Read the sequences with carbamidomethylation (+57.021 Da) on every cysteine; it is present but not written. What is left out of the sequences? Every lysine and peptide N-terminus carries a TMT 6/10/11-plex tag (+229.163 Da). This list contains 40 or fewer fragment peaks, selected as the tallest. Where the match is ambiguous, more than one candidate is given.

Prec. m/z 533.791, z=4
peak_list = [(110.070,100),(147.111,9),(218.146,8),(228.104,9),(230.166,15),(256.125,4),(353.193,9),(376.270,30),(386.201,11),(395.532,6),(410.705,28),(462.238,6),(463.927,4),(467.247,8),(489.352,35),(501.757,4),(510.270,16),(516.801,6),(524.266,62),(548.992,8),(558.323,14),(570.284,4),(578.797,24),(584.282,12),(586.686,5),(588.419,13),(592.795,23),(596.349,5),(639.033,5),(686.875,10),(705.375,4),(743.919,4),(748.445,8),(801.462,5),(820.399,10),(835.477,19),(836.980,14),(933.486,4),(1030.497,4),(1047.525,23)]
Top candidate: RFGDDLNHISCVIK
How sure: 99%
Backbone bonds with an ion: 10 of 13 | Protein's organism: Mus musculus | Observed mass: 2131.135 Da | Stretches of unproven order: R1-D4
Peak annotations: 376.270 (y1), 489.352 (y2), 588.419 (y3), 748.445 (y4), 835.477 (y5), 705.375 (b4), 353.193 (b4++), 820.399 (b5), 410.705 (b5++), 933.486 (b6), 467.247 (b6++), 1047.525 (b7), 524.266 (b7++), 592.795 (b8++), 395.532 (b8+++), 462.238 (b10+++), 1030.497 (b7-NH3), 584.282 (b8-NH3++), 110.070 (immonium H), 230.166 (intact tag)

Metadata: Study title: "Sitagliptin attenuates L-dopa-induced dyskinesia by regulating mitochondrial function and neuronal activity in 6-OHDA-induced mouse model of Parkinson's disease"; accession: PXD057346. Material from Mus musculus was analysed. Sample details: run type: fraction series; material: striatum; mixed conditions: vehicle + L-dopa and sitagliptin + L-dopa; fraction: fraction 09. The peptides result from digestion with trypsin. Run on Orbitrap Exploris 240, fragmented with HCD.